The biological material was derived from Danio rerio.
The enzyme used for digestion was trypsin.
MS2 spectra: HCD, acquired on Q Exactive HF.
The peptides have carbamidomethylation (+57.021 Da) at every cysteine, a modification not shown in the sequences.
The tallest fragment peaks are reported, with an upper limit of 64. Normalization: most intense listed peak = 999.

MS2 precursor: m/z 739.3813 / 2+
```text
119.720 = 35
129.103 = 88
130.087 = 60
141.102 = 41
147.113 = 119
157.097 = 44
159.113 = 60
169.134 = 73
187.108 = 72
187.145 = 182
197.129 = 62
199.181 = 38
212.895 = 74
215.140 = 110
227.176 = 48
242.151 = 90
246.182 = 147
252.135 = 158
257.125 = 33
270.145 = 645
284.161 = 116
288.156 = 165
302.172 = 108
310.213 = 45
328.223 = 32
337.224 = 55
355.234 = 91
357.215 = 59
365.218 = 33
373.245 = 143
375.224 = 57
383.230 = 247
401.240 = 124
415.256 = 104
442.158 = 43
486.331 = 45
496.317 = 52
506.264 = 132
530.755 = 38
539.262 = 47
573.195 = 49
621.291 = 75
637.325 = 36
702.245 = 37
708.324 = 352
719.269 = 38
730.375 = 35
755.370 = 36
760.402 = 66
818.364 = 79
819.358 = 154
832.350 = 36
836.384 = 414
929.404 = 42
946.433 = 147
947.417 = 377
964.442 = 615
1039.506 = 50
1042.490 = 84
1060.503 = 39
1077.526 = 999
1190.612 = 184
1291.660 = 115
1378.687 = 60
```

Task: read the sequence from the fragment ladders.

The neutral mass calculated from the precursor m/z 739.3813 and charge 2+ is 1476.748 Da.

y ladder from the C-terminus, baseline water + proton = 19.018:
y1 147.113: +128.095 = K
y2 246.182: +99.069 = V
y3 375.224: +129.042 = E
y4 506.264: +131.040 = M
y5 621.291: +115.027 = D
y6 708.324: +87.033 = S
y7 836.384: +128.060 = Q
y8 964.442: +128.058 = Q
y9 1077.526: +113.084 = L/I
y10 1190.612: +113.086 = L/I
y11 1291.660: +101.048 = T
y12 1378.687: +87.027 = S
Between the last y ion and the whole peptide (MH+): 99.07 = V

b ladder, starting at 1.007 for a proton, read from the N-terminus:
b2 187.108: +186.101 = possibly S + V
b3 288.156: +101.048 = T
b4 401.240: +113.084 = L/I

So the match is VSTILQQSDMEVK, and its mass works out to 1476.749 Da. The ladders do not distinguish L from I.

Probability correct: 0.99
Peak labels:
y9+	1077.526
b3-H2O+	270.145
y8+	964.442
y7+	836.384
y8-NH3+	947.417
y6+	708.324
b4-H2O+	383.230
y10+	1190.612
int. TI-CO	187.145
b3+	288.156
y7-NH3+	819.358
y2+	246.182
y8-H2O+	946.433
a4+	373.245
y4+	506.264
b4+	401.240
y1+	147.113
int. STI-H2O	284.161
y11+	1291.660
int. TI	215.140
int. STI	302.172
int. STIL	415.256
int. ILQ	355.234
int. LQ	242.151
y1-H2O+	129.103
y5+	621.291
b2+	187.108
int. TI-H2O	197.129
a2+	159.113
y1-NH3+	130.087
y12+	1378.687
y3-H2O+	357.215
y3+	375.224
b5-H2O+	496.317
int. IL	227.176
y9++	539.262
int. TIL-H2O	310.213
y9-NH3+	1060.503
y9-NH3++	530.755
int. IL-CO	199.181
y11-H2O++	637.325
precursor-H2O++	730.375
int. QQ	257.125
int. TIL	328.223